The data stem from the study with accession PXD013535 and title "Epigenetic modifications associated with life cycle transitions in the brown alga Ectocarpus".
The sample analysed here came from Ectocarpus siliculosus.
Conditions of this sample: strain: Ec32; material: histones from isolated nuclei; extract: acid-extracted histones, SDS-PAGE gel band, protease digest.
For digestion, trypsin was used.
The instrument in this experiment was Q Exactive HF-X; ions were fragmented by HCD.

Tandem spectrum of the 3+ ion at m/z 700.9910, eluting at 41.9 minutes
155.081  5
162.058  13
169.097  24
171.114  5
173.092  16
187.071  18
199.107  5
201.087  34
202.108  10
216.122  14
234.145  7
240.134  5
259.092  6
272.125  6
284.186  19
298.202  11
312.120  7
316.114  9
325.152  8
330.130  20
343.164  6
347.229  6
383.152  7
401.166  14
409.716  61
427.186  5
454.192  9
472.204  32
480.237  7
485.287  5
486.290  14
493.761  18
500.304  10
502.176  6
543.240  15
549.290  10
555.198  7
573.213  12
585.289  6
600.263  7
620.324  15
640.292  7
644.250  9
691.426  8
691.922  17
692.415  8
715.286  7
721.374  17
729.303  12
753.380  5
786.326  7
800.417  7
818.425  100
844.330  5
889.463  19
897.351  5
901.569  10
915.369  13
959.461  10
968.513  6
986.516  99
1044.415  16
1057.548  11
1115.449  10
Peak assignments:
y8 818.43
y10 986.52
y8++ 409.72
b2 201.09
b5 472.20
int(AP) 169.10
b3 330.13
y9 889.46
y10++ 493.76
int(GE) 187.07
y7 721.37
b11 1044.42
a2 173.09
y6 620.32
b6 543.24
b4 401.17
b10 915.37
b8 729.30
y11 1057.55
y5 549.29
b12 1115.45
int(EGE) 316.11
b5-H2O 454.19
b9 786.33
y8-H2O 800.42
b4-H2O 383.15
y2 234.15
b7 600.26
b3-H2O 312.12
int(EAA) 272.13
int(EAAA) 343.16
y12-NH3++ 585.29
int(EE) 259.09
y10-H2O 968.51
y3 347.23
b10-H2O 897.35
int(PT-CO) 171.11
int(EEAP) 427.19
int(PT) 199.11
int(APA) 240.13
Top candidate: AEEAAAGEGEEAPAPTASDISK - 99%
PTMs: none | Molecular formula: C86H137N23O38 | Mass error: +0.8 ppm | Matched intensity: 75% | Backbone bonds with an ion: 18 of 21 | Species: Ectocarpus siliculosus | Residues the ladder does not order: A1-E2, S18-D19, S21-K22